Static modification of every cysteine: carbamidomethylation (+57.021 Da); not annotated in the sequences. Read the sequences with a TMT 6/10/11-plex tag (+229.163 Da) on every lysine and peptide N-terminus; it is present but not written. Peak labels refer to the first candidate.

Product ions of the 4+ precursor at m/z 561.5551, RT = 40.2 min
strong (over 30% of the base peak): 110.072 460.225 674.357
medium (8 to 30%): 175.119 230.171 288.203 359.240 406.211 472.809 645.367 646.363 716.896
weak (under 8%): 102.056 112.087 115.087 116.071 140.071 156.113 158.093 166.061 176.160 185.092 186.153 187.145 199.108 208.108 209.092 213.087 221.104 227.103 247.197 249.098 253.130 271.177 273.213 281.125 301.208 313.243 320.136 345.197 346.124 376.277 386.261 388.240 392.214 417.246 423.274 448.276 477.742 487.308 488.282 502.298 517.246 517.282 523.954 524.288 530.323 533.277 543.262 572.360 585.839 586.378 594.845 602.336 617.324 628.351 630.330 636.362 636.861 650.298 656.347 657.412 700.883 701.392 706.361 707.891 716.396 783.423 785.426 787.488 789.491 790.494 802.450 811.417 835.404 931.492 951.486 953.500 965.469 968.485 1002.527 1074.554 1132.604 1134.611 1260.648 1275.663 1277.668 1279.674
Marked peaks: 110.072 (Imm-H); 460.225 (b_2); 674.357 (b_4); 175.119 (y_1); 646.363 (a_4); 472.809 (y_6 2+); 645.367 (y_9 2+); 230.171 (whole tag); 716.896 (y_10 2+); 288.203 (y_2); 406.211 (b_5 2+); 359.240 (y_3); 530.323 (y_7 2+); 281.125 (int. HE[Methyl]); 345.197 (b_1); 533.277 (a_3); 543.262 (b_3-H2O); 158.093 (y_1-NH3); 656.347 (b_4-H2O); 707.891 (y_10-H2O 2+); 594.845 (y_8 2+); 253.130 (int. HE[Methyl]-CO); 271.177 (y_2-NH3); 785.426 (y_11 2+); 487.308 (int. KE); 488.282 (y_4); 112.087 (Imm-R-NH3); 811.417 (b_5); 524.288 (y_11 3+ M+1); 783.423 (a_5); 423.274 (y_5 2+); 477.742 (b_6 2+); 586.378 (int. VKE); 585.839 (y_8-H2O 2+); 102.056 (Imm-E); 650.298 (b_9 2+); 636.861 (y_9-H2O 2+ M+1); 636.362 (y_9-H2O 2+); 657.412 (int. VKEA); 346.124 (int. TED); 523.954 (y_11 3+); 572.360 (int. DVK)
Possible sequences:
1. DDTLHE[Methyl]TEDVKEAIR [high]
Modified residues: methylation on E6
Elemental formula: C90[13C]8H161N23[15N]2O34
Calculated mass: 2242.1847 Da
Source protein: Cytochrome b-c1 complex subunit 7 (Uqcrb, Q9D855)
Measured neutral mass: 2242.191 Da
Order not shown by the fragments: T3-L4

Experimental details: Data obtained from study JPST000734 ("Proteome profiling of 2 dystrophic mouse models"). Organism of origin: Mus musculus. Protease for the digest: trypsin. For these measurements the instrument was Q Exactive and fragmentation was done by HCD.